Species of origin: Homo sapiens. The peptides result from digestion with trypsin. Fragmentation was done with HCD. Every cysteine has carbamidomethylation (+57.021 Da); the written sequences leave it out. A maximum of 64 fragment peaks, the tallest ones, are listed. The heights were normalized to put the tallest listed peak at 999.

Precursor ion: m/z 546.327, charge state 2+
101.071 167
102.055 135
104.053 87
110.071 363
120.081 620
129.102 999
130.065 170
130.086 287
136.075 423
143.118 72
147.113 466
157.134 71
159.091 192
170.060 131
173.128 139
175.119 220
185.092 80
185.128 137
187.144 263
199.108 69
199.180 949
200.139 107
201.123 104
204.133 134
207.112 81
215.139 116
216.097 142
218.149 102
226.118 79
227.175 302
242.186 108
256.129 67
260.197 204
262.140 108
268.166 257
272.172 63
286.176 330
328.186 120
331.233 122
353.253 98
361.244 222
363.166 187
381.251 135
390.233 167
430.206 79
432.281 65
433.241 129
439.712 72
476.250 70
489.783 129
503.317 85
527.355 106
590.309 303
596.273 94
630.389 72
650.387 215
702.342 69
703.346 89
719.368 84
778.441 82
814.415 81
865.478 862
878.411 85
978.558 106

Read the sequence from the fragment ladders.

Precursor m/z = 546.327, charge = 2+, neutral mass = 1090.639 Da.

Reading the y ions from the C-terminus, with water plus a proton (19.018) as the start:
y1 147.113: +128.095 = K
y2 262.140: +115.027 = D
y3 390.233: +128.093 = K
y4 503.317: +113.084 = L/I
y5 650.387: +147.070 = F
y6 778.441: +128.054 = Q
y7 865.478: +87.037 = S
y8 978.558: +113.080 = L/I
From the end of the y ladder to the whole peptide (MH+): 113.09 = L/I

For the matched peptide, LLSQFLKDK, the calculated mass is 1090.639 Da. The mass differences alone cannot distinguish L from I.

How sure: very high
Annotated peaks:
| m/z | ion |
|---|---|
| 101.071 | imm Q |
| 120.081 | imm F |
| 129.102 | y1-H2O |
| 130.086 | y1-NH3 |
| 147.113 | y1 |
| 199.180 | a2 |
| 227.175 | b2 |
| 262.140 | y2 |
| 363.166 | int(SQF) |
| 390.233 | y3 |
| 433.241 | y7 2+ |
| 476.250 | int(LSQF) |
| 489.783 | y8 2+ |
| 503.317 | y4 |
| 650.387 | y5 |
| 778.441 | y6 |
| 865.478 | y7 |
| 978.558 | y8 |